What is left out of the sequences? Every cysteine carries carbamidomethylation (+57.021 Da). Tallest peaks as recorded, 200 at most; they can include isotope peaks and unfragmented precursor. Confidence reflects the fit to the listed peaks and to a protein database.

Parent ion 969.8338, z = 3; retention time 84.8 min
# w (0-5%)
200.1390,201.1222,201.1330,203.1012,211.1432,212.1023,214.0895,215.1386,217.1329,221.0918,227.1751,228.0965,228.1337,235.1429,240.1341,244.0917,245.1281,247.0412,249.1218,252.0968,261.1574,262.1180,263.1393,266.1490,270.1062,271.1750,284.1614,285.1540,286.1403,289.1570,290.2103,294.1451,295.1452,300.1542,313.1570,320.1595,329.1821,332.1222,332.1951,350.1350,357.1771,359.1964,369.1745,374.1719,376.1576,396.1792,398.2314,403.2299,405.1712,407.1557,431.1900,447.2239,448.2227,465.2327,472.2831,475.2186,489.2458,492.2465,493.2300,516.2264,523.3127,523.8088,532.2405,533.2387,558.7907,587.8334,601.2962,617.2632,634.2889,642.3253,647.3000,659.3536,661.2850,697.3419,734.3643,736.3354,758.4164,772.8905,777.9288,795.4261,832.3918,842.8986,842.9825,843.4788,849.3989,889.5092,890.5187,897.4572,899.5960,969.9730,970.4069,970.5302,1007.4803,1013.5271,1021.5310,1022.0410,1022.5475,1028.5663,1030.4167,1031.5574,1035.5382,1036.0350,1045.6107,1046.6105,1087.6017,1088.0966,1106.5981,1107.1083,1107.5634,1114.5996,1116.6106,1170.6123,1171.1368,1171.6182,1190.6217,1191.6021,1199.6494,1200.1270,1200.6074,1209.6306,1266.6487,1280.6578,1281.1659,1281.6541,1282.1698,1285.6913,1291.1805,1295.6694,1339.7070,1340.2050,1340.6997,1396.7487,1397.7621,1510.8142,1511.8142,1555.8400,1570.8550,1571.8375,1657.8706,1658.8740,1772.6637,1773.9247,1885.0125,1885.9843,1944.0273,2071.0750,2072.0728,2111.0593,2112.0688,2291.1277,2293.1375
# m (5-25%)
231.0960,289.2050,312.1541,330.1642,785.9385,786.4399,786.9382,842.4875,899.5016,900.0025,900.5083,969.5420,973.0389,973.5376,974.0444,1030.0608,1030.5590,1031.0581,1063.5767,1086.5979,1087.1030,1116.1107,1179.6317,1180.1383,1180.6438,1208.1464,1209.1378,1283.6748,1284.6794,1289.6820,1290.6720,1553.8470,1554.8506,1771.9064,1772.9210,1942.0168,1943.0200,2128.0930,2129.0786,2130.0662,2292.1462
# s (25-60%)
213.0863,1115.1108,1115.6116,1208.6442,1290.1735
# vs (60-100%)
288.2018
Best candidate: ETVYGEGLNFNIPWLERPIIYDIR, 0.90
Precursor mass error: -5.9 ppm | Intensity explained: 76% | Cleavages seen: 17 of 23 | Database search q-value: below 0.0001 | Source protein: Prohibitin (PHATRDRAFT_12799, B7G0J8)
Marked peaks: 200.1390 -> LN-CO internal, 201.1222 -> TV internal, 203.1012 -> a2, 211.1432 -> IP internal, 213.0863 -> b2-H2O, 214.0895 -> b2-H2O 13C, 221.0918 -> YG internal, 227.1751 -> II internal, 228.1337 -> LN internal, 231.0960 -> b2, 235.1429 -> VY-CO internal, 244.0917 -> GEG internal, 262.1180 -> NF internal, 263.1393 -> VY internal, 271.1750 -> y2-NH3, 285.1540 -> GLN internal, 288.2018 -> y2, 289.2050 -> y2 13C, 290.2103 -> y2 13C2, 300.1542 -> EGL internal, 312.1541 -> b3-H2O, 313.1570 -> b3-H2O 13C, 320.1595 -> VYG internal, 330.1642 -> b3, 332.1222 -> YGE-H2O internal, 350.1350 -> YGE internal, 357.1771 -> GEGL internal, 403.2299 -> y3, 407.1557 -> YGEG internal, 465.2327 -> a4, 475.2186 -> b4-H2O, 489.2458 -> LNFN internal, 493.2300 -> b4, 523.3127 -> y8++, 532.2405 -> b5-H2O, 533.2387 -> b5-H2O 13C, 587.8334 -> y9++, 661.2850 -> b6-H2O, 785.9385 -> y12++, 786.4399 -> y12++ 13C, 786.9382 -> y12++ 13C2, 842.4875 -> y13++, 842.9825 -> y13++ 13C, 843.4788 -> y13++ 13C2, 849.3989 -> b8, 889.5092 -> y7, 890.5187 -> y7 13C, 899.5016 -> y14++, 900.0025 -> y14++ 13C, 900.5083 -> y14++ 13C2, 973.0389 -> y15++, 973.5376 -> y15++ 13C, 974.0444 -> y15++ 13C2, 1021.5310 -> y16-NH3++, 1022.0410 -> y16-NH3++ 13C, 1022.5475 -> y16-NH3++ 13C2, 1030.0608 -> y16++, 1030.5590 -> y16++ 13C, 1031.0581 -> y16++ 13C2, 1031.5574 -> y16++ 13C3, 1045.6107 -> y8, 1046.6105 -> y8 13C, 1086.5979 -> y17++, 1087.1030 -> y17++ 13C, 1087.6017 -> y17++ 13C2, 1088.0966 -> y17++ 13C3, 1106.5981 -> y18-NH3++, 1107.1083 -> y18-NH3++ 13C, 1115.1108 -> y18++, 1115.6116 -> y18++ 13C, 1116.1107 -> y18++ 13C2, 1116.6106 -> y18++ 13C3, 1170.6123 -> y19-H2O++, 1171.1368 -> y19-NH3++, 1171.6182 -> b20++, 1179.6317 -> y19++, 1180.1383 -> y19++ 13C, 1180.6438 -> y19++ 13C2, 1199.6494 -> y20-NH3++, 1208.1464 -> y20++, 1208.6442 -> y20++ 13C, 1209.1378 -> y20++ 13C2, 1209.6306 -> y20++ 13C3, 1280.6578 -> y21-H2O++, 1281.1659 -> y21-H2O++ 13C, 1289.6820 -> y21++, 1290.1735 -> y21++ 13C, 1290.6720 -> y21++ 13C2, 1291.1805 -> y21++ 13C3, 1553.8470 -> y12-NH3, 1554.8506 -> y12-NH3 13C, 1570.8550 -> y12

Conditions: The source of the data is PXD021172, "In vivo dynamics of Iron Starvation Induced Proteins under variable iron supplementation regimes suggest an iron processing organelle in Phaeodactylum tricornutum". The specimen is from Phaeodactylum tricornutum. Sample details: material: cells. The sample was digested using trypsin. Instrument: Q Exactive Plus.